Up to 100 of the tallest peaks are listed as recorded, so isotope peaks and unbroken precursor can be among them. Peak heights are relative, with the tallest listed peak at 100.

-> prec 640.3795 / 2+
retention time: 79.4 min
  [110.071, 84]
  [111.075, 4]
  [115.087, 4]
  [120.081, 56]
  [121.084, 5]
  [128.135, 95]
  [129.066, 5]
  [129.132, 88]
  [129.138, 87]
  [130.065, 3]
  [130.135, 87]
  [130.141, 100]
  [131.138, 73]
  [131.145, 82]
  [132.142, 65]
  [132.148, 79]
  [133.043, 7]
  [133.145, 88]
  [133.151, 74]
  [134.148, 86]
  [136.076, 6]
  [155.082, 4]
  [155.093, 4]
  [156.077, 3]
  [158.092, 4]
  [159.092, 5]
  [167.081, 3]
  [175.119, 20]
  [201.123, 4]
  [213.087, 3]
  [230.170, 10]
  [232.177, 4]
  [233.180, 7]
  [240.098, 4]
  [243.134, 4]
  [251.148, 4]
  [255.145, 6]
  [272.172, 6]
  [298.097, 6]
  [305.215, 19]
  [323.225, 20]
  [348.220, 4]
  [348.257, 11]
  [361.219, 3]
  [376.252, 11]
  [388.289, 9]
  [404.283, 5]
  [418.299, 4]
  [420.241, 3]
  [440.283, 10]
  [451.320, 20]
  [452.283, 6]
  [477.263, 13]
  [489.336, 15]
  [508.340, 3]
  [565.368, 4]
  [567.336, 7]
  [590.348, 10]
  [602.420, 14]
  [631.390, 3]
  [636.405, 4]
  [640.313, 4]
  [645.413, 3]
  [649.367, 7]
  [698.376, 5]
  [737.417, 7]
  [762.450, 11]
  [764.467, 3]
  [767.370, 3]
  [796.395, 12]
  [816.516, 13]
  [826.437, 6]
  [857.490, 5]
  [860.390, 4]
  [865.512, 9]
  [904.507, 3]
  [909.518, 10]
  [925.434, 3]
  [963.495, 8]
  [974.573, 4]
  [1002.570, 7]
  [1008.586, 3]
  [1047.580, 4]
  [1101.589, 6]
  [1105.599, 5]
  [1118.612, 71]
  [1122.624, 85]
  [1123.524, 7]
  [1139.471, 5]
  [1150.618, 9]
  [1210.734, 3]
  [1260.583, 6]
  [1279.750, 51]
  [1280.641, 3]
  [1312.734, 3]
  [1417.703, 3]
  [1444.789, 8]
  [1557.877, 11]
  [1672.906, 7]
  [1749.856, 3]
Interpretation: [+304.2071]-ALC[+57.0215]LFVPR
Estimated confidence: very strong, 99%
Alternative assignments: none
Mods: a TMTpro tag on the N-terminus and carbamidomethylation on C3
Chemical formula: C53[13C]7H99N13[15N]2O13S
Calculated mass: 1278.7443 Da
Precursor mass error: +0.1 ppm
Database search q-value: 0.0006
Protein match: Similar to RIKEN cDNA 1600013K19 (Predicted), isoform CRA_a (Exoc3l4, A6KBQ8)
Position in protein: 457-464
Annotated peaks: 120.081 Imm-F, 121.084 Imm-F iso1, 128.135 reporter ion, 129.132 reporter ion, 129.138 reporter ion, 130.135 reporter ion, 130.141 reporter ion, 131.138 reporter ion, 131.145 reporter ion, 132.142 reporter ion, 132.148 reporter ion, 133.043 Imm-C(cam), 133.145 reporter ion, 133.151 reporter ion, 134.148 reporter ion, 158.092 y1-NH3, 175.119 y1, 255.145 y2-NH3, 272.172 y2, 305.215 intact tag, 348.257 a1, 376.252 b1, 489.336 b2, 631.390 y5, 649.367 b3, 762.450 b4, 904.507 y7, 909.518 b5, 1008.586 b6, 1279.750 prec

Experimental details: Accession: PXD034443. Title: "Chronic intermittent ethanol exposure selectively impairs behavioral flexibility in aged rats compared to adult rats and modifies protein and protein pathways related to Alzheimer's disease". organism=Rattus norvegicus. Cleaved with trypsin. Measured on Q Exactive HF.